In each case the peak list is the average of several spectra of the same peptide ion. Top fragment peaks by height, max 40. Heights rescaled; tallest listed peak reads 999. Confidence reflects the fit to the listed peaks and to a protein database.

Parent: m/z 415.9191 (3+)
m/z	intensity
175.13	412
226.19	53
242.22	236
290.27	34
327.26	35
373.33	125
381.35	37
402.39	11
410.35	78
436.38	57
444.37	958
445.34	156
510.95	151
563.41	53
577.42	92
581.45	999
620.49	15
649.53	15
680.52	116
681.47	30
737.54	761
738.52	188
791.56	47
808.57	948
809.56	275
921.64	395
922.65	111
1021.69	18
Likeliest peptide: GAPVLAGVHVAVR
Probability: 0.99
Formula: C56H96N18O14 | Calculated monoisotopic mass: 1244.7353 Da | Intensity explained: 91% | Residues the ladder does not order: G1-A2, V10-V12
Fragment annotation:
175.13 → y1
226.19 → b3
327.26 → y3-H2O
373.33 → y11+++
444.37 → y4
445.34 → y4 isotope
510.95 → y10++
563.41 → y5-H2O
581.45 → y5
680.52 → y6
681.47 → y6 isotope
737.54 → y7
738.52 → y7 isotope
791.56 → y8-NH3
808.57 → y8
809.56 → y8 isotope
921.64 → y9
922.65 → y9 isotope

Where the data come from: Organism of origin: Zea mays. Fragmentation technique: HCD. Expect fragment mass errors of up to 0.5 m/z.